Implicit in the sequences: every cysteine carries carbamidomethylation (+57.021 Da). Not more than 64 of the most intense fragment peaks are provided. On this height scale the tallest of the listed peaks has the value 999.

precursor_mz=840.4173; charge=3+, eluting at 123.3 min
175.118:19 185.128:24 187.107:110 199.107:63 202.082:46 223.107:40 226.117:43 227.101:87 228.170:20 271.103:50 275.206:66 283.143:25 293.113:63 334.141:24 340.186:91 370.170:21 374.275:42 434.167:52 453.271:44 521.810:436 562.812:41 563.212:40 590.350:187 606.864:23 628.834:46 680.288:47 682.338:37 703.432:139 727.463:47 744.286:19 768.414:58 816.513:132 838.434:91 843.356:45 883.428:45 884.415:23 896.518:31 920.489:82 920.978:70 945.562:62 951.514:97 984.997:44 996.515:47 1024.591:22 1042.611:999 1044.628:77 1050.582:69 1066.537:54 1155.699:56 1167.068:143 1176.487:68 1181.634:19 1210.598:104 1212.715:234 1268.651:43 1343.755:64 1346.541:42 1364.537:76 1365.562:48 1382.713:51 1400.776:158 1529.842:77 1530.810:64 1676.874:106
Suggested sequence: VSGGSYEYFEGMGLPELISEVKK
Assignment confidence: almost certain
Mods: none
Elemental formula: C114H175N25O37S
Error: -0.0 ppm
Intensity explained: 77%
Bonds covered: 18 of 22
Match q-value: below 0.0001
Protein match: Dipeptide-binding protein (dppA, P23847)
Residues the ladder does not order: G3-S5, S19-E20
Annotated peaks: 1042.611 is y9 | 521.810 is y9++ | 1212.715 is y11 | 590.350 is y5 | 1400.776 is y13 | 1167.068 is y21++ | 703.432 is y6 | 816.513 is y7 | 187.107 is b2 | 1676.874 is y15 | 1210.598 is y22++ | 340.186 is internal LPE | 227.101 is internal PE | 920.489 is y16++ | 1529.842 is y14 | 1364.537 is b13 | 1176.487 is b11 | 275.206 is y2 | 1343.755 is y12 | 199.107 is internal PE-CO | 293.113 is internal YE | 945.562 is y8 | 1155.699 is y10 | 1066.537 is y18++ | 680.288 is b7 | 202.082 is internal SGG | 843.356 is b8 | 984.997 is y17++ | 453.271 is internal LPEL | 226.117 is b3-H2O | 374.275 is y3 | 1346.541 is b13-H2O | 283.143 is b4-H2O | 334.141 is internal FEG | 606.864 is y11++ | 1024.591 is y9-H2O | 370.170 is b5-H2O | 228.170 is internal VK
Probable second peptide in the scan: ALLNSMVIGVTEGFTK [z=2] - 185.128 is b2 | 682.338 is y6 | 951.514 is y9 | 1050.582 is y10 | 1268.651 is y12

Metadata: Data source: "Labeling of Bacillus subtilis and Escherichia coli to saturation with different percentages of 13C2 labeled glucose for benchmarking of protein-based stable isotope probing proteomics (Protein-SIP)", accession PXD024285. The study covers Escherichia coli and Bacillus subtilis subsp. subtilis 6051-HGW. The sample: strain: K12; material: cells; medium: M9 minimal medium with glucose; treatment: glucose-2-13C labeling; dose: 0% 13C2 glucose (natural abundance). The protease here was trypsin. For these measurements the instrument was Q Exactive Plus and fragmentation was done by HCD.